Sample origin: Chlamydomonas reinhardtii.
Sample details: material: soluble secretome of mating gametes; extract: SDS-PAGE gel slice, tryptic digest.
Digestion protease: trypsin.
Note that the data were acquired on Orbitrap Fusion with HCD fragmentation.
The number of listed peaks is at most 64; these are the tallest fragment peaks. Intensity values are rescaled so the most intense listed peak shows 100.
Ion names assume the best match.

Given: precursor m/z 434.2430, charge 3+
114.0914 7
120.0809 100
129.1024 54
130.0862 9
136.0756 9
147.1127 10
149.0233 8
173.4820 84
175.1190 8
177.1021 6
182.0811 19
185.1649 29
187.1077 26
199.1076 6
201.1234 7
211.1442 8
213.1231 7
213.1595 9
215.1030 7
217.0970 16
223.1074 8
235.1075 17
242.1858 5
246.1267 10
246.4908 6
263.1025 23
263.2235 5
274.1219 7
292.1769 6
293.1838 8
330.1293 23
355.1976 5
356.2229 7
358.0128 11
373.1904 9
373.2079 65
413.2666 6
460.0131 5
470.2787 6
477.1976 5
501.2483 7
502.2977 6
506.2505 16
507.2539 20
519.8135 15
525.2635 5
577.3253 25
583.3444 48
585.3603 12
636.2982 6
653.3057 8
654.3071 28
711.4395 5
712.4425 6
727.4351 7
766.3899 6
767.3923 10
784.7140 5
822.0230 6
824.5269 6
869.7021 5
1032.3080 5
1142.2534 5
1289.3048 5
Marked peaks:
147.1127	y(1)
373.2079	y(3)
187.1077	y(3)(2+)
583.3444	y(5)
292.1769	y(5)(2+)
711.4395	y(6)
356.2229	y(6)(2+)
824.5269	y(7)
470.2787	y(8)(2+)
519.8135	y(9)(2+)
577.3253	y(10)(2+)
263.1025	b(2)
477.1976	b(4)
129.1024	y(1)-18
130.0862	y(1)-17
355.1976	y(3)-18
235.1075	a(2)
211.1442	internal PL
215.1030	internal DV
242.1858	internal IK
330.1293	internal DVD
120.0809	imm. F
Candidate sequences:
1) FDVDIKPLPEK, 99%
Modifications: none | Chemical formula: C61H97N13O18 | Calculated monoisotopic mass: 1299.7075 Da | Mass error: -0.2 ppm | Intensity explained: 51% | Bond coverage: 8 of 10 | Source protein: RNA helicase (CHLRE_17g719000v5, A8JIJ1) | Location: 415-425 | Observed mass: 1299.707 Da